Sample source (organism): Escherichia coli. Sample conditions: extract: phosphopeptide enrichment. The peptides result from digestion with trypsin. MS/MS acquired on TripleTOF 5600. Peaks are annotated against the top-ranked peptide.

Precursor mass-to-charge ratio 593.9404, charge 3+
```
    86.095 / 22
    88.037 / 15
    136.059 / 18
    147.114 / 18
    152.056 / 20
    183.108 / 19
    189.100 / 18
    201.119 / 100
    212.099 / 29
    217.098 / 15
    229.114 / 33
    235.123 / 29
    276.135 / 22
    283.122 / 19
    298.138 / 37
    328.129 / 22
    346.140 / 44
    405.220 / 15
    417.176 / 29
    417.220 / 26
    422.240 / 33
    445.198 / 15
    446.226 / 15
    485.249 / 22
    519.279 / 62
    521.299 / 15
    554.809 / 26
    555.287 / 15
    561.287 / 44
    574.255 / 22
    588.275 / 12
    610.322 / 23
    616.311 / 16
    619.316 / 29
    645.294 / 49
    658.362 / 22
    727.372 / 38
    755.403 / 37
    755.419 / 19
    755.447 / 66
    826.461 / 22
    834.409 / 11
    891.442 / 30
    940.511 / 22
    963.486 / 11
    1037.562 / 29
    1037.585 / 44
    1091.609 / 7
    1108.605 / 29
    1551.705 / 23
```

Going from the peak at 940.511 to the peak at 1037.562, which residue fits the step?
The gap comes to 97.051. The residue that fits is proline (P), residue mass 97.053.

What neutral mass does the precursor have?
Neutral mass = 3 × (m/z − 1.00728) = 1778.799 Da.

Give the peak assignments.
147.114 y1 +K | 422.240 y3 +FQ | 521.299 y4 +V | 658.362 y5 +H | 755.419 y6 +P | 826.461 y7 +A | 940.511 y8 +N | 1037.562 y9 +P | 519.279 y9^2 | 1108.605 y10 +A | 554.809 y10^2 | 619.316 y11^2 +E | 1551.705 y13 +S(+79.97)F | 405.220 y3-17 | 610.322 y11-18^2 | 727.372 y13-98^2 | 298.138 b3-98 | 574.255 b5-98 | 645.294 b6-98 | 561.287 precursor-98^3 | 588.275 precursor-17^3 | 276.135 FQ internal | 86.095 imm. L/I

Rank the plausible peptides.
1. DIS(+79.97)FEAPNAPHVFQK, very strong, 99%

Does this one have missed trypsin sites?
Missed cleavages: none.

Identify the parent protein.
Protein-export protein SecB (secB, P0AG88), residues 20 to 34.